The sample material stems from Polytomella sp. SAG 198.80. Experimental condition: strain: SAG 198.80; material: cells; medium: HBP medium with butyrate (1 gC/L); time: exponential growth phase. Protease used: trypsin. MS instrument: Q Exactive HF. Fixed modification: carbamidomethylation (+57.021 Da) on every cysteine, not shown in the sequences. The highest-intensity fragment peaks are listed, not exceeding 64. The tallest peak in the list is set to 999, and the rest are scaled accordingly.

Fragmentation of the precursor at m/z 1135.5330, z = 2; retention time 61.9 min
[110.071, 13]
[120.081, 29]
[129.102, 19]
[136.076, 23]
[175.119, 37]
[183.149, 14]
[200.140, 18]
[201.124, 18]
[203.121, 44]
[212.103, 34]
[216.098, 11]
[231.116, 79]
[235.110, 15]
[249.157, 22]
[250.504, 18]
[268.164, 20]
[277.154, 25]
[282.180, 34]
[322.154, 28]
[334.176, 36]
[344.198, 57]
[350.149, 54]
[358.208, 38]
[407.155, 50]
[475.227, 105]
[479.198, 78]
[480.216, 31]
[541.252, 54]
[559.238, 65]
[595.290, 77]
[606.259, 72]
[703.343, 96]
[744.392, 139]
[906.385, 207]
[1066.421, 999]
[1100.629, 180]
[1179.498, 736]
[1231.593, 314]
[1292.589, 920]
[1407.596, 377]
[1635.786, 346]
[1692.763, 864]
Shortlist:
1. VMIYAGDLDLICNWMGNER	90%
Chemical formula: C98H152N26O30S3; Theoretical neutral mass: 2269.0330 Da; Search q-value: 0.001; Source protein: Carboxypeptidase (PPAR00522_LOCUS15731, A0A6U0XED1); Residues whose order the peaks leave open: V1-M2, Y4-A5, G6-L8, N13-W14, G16-E18
Marked peaks: 175.119 (y1), 475.227 (y4), 606.259 (y5), 906.385 (y7), 1066.421 (y8), 1179.498 (y9), 1292.589 (y10), 1407.596 (y11), 1692.763 (y14), 231.116 (b2), 344.198 (b3), 203.121 (a2), 249.157 (int(IY-28)), 277.154 (int(IY)), 407.155 (int(YAGD)), 136.076 (Imm-Y)